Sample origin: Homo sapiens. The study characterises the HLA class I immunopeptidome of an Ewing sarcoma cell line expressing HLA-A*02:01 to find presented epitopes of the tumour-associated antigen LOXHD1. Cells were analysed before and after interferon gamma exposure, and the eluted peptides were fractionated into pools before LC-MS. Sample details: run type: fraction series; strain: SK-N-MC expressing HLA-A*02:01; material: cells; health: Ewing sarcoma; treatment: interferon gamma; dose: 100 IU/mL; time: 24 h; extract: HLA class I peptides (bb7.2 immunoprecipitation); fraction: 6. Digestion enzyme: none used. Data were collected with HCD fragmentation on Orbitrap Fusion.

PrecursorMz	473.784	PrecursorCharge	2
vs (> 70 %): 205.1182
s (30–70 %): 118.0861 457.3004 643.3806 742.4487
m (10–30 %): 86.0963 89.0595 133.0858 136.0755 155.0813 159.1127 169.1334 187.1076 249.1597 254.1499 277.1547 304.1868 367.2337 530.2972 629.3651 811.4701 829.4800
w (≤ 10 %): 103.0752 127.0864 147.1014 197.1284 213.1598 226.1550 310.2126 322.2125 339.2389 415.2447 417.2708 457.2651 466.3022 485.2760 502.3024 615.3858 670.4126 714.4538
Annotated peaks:
y1 +V: 118.0861
y2 +S: 205.1182
y3 +V: 304.1868
y4 +L: 417.2708
y7 +GPV: 670.4126
b2 +YI: 277.1547
b5 +GPV: 530.2972
b6 +L: 643.3806
b7 +V: 742.4487
b8 +S: 829.4800
y2-H2O: 187.1076
b8-H2O: 811.4701
a2: 249.1597
a5: 502.3024
a6: 615.3858
a7: 714.4538
int GP-CO: 127.0864
int GP: 155.0813
int PV-CO: 169.1334
int PV: 197.1284
int VL: 213.1598
int GPV: 254.1499
int PVL: 310.2126
int IGPV: 367.2337
imm(L/I): 86.0963
imm(Y): 136.0755
Top hit: YIGPVLVSV
Estimated probability: 0.99
Competing matches: n/a
Mods: none; Monoisotopic mass: 945.5535 Da; Bonds covered: 5 of 8; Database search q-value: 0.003; Protein match: Unconventional myosin-Ic (MYO1C, O00159); Position in protein: 79-87; Species: Homo sapiens; Measured neutral mass: 945.553 Da; Order not fixed by the main ion series: Y1-I2, G3-V5